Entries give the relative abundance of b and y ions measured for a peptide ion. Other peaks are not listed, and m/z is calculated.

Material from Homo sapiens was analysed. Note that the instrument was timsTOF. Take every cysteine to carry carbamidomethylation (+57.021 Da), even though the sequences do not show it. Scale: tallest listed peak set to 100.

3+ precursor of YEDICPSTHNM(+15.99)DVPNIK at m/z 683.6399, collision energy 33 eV
ion at 260.197, 33 <y2+>; ion at 293.113, 62 <b2+>; ion at 374.240, 41 <y3+>; ion at 408.140, 45 <b3+>; ion at 471.293, 100 <y4+>;
ion at 473.737, 85 <y8++>; ion at 521.224, 40 <b4+>; ion at 570.361, 32 <y5+>; ion at 592.790, 91 <y10++>; ion at 609.248, 30 <b10++>;
ion at 636.306, 34 <y11++>; ion at 681.255, 20 <b5+>; ion at 684.832, 62 <y12++>; ion at 685.388, 40 <y6+>; ion at 764.848, 64 <y13++>;
ion at 821.390, 62 <y14++>; ion at 832.423, 6 <y7+>; ion at 878.903, 33 <y15++>; ion at 943.425, 48 <y16++>; ion at 946.466, 36 <y8+>;
ion at 1083.525, 57 <y9+>

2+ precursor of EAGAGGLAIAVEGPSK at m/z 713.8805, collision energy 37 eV
ion at 517.262, 37 <y5+>; ion at 556.273, 71 <b7+>; ion at 627.310, 86 <b8+>; ion at 687.367, 25 <y7+>; ion at 800.451, 69 <y8+>;
ion at 811.431, 100 <b10+>; ion at 871.488, 58 <y9+>; ion at 984.572, 47 <y10+>; ion at 1041.594, 54 <y11+>; ion at 1098.615, 52 <y12+>

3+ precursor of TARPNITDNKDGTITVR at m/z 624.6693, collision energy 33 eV
ion at 375.235, 35 <y3+>; ion at 445.259, 48 <y8++>; ion at 488.319, 18 <y4+>; ion at 502.280, 60 <y9++>; ion at 540.289, 85 <b5+>;
ion at 559.794, 77 <y10++>; ion at 589.367, 31 <y5+>; ion at 642.321, 49 <b12++>; ion at 646.388, 41 <y6+>; ion at 653.373, 48 <b6+>;
ion at 754.421, 94 <b7+>; ion at 761.415, 100 <y7+>; ion at 869.448, 68 <b8+>; ion at 889.510, 27 <y8+>; ion at 983.490, 41 <b9+>;
ion at 1003.553, 85 <y9+>; ion at 1118.580, 32 <y10+>

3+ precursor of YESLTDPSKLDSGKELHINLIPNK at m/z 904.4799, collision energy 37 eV
ion at 293.113, 78 <b2+>; ion at 358.208, 53 <y3+>; ion at 474.785, 71 <y8++>; ion at 584.377, 20 <y5+>; ion at 594.277, 42 <b5+>;
ion at 659.896, 66 <y11++>; ion at 709.304, 36 <b6+>; ion at 731.922, 58 <y13++>; ion at 811.504, 42 <y7+>; ion at 882.439, 58 <b16++>;
ion at 948.562, 21 <y8+>; ion at 1002.068, 63 <y18++>; ion at 1007.510, 36 <b18++>; ion at 1061.647, 44 <y9+>; ion at 1110.105, 32 <y20++>;
ion at 1121.073, 73 <b20++>; ion at 1177.616, 100 <b21++>; ion at 1283.163, 40 <b23++>

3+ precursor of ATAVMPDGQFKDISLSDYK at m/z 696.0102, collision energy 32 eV
ion at 310.176, 46 <y2+>; ion at 343.198, 29 <b4+>; ion at 413.221, 31 <y7++>; ion at 474.238, 42 <b5+>; ion at 512.235, 34 <y4+>;
ion at 625.319, 54 <y5+>; ion at 700.856, 45 <y12++>; ion at 712.351, 34 <y6+>; ion at 758.370, 41 <y13++>; ion at 806.896, 47 <y14++>;
ion at 825.435, 38 <y7+>; ion at 872.417, 100 <y15++>; ion at 921.951, 36 <y16++>; ion at 940.462, 13 <y8+>; ion at 957.469, 51 <y17++>;
ion at 970.459, 22 <b18++>; ion at 1215.626, 36 <y10+>

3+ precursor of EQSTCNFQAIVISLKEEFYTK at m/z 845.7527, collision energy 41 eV
ion at 258.108, 46 <b2+>; ion at 345.140, 62 <b3+>; ion at 411.224, 37 <y3+>; ion at 472.740, 81 <y7++>; ion at 529.282, 82 <y8++>;
ion at 558.292, 29 <y4+>; ion at 572.798, 63 <y9++>; ion at 606.219, 75 <b5+>; ion at 629.340, 39 <y10++>; ion at 678.874, 67 <y11++>;
ion at 687.335, 18 <y5+>; ion at 720.262, 45 <b6+>; ion at 735.416, 45 <y12++>; ion at 770.935, 77 <y13++>; ion at 816.377, 52 <y6+>;
ion at 834.964, 81 <y14++>; ion at 860.440, 76 <b15++>; ion at 908.498, 51 <y15++>; ion at 944.472, 28 <y7+>; ion at 965.520, 22 <y16++>;
ion at 1045.535, 59 <y17++>; ion at 1057.556, 73 <y8+>; ion at 1066.426, 35 <b9+>; ion at 1096.059, 43 <y18++>; ion at 1139.575, 48 <y19++>;
ion at 1144.589, 54 <y9+>; ion at 1179.510, 60 <b10+>; ion at 1203.604, 67 <y20++>; ion at 1257.672, 100 <y10+>; ion at 1356.741, 7 <y11+>

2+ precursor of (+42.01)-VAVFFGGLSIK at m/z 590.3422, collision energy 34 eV
ion at 213.123, 67 <b2+>; ion at 260.197, 75 <y2+>; ion at 312.192, 54 <b3+>; ion at 347.229, 100 <y3+>; ion at 459.260, 56 <b4+>;
ion at 574.356, 48 <y6+>; ion at 606.329, 45 <b5+>; ion at 663.350, 38 <b6+>; ion at 721.424, 70 <y7+>; ion at 868.493, 80 <y8+>;
ion at 967.561, 18 <y9+>